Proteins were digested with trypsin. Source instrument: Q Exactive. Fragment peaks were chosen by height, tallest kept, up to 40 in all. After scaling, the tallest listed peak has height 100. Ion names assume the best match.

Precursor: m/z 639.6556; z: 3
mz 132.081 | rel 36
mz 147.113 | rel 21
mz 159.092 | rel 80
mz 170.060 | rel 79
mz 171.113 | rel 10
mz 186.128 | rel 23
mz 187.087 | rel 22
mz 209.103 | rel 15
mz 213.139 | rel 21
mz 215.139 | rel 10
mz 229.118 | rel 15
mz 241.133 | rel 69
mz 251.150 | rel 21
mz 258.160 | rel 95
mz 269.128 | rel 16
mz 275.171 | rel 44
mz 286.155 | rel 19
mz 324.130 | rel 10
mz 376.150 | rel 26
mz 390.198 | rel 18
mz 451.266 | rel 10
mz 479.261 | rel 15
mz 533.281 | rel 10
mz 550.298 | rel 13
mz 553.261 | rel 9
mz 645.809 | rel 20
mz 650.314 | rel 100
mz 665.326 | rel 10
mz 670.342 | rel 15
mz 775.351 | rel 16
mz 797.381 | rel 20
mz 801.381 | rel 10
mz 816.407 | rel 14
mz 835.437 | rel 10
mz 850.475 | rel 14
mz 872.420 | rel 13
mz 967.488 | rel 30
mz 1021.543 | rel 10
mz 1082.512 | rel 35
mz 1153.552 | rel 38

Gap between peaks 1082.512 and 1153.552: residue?
Observed difference: 71.040. Matching residue: alanine (A). Residue mass: 71.037.

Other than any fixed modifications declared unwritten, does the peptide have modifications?
Yes. Modification entry: deamidation on N8.

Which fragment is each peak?
ion	m/z
y1	147.113
y3	275.171
y4	390.198
y5	553.261
y6	650.314
y7	797.381
y9	967.488
y10	1082.512
y11	1153.552
y12^2+	645.809
y15^2+	816.407
b2	286.155
y4-NH3^2+	187.087
a2	258.160
int. GL	171.113
int. HA	209.103
int. VE	229.118
int. LH	251.150
int. HAN[Deamidated]	324.130
int. PYD	376.150
int. VELH	479.261
imm W	159.092

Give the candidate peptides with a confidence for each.
1. WVVELHAN[Deamidated]GLFPYDGAK (confidence 0.99)

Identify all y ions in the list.
y1, y3, y4, y5, y6, y7, y9, y10, y11, y12 and y15.

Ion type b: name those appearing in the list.
b2.

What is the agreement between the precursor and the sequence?
m/z (calc) = 639.6562; error = -1.0 ppm.